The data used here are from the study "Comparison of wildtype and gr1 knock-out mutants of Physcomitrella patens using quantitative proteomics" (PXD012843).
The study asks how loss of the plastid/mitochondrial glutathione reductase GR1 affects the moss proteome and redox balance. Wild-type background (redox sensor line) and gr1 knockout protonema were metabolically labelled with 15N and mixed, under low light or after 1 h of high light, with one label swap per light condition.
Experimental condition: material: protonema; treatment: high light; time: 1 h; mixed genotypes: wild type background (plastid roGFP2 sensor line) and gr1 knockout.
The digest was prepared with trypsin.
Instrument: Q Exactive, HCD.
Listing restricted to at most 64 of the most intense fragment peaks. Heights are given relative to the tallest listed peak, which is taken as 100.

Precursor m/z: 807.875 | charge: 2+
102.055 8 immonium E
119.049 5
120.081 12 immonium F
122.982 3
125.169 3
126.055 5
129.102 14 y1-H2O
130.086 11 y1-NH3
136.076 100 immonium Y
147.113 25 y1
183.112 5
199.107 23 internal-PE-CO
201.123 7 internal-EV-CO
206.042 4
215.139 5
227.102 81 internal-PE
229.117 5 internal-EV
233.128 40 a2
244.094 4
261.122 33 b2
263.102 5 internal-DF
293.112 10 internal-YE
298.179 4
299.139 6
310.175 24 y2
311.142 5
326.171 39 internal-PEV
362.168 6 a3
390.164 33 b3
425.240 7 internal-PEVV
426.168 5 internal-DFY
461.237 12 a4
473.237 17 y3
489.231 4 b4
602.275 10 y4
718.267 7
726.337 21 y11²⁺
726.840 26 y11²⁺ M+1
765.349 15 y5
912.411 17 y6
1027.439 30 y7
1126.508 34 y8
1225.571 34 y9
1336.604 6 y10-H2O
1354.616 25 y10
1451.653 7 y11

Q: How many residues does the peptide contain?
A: Length: 12 residues.

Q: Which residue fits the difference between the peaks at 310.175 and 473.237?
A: The observed gap, 163.062, agrees with the residue mass of tyrosine (Y), 163.063.

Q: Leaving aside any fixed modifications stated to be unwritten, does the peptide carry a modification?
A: The answer is no.

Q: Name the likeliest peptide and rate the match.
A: YPEVVDFYEYYK [99%]

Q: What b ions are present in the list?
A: b2, b3 and b4.

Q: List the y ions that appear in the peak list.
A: y1, y2, y3, y4, y5, y6, y7, y8, y9, y10 and y11.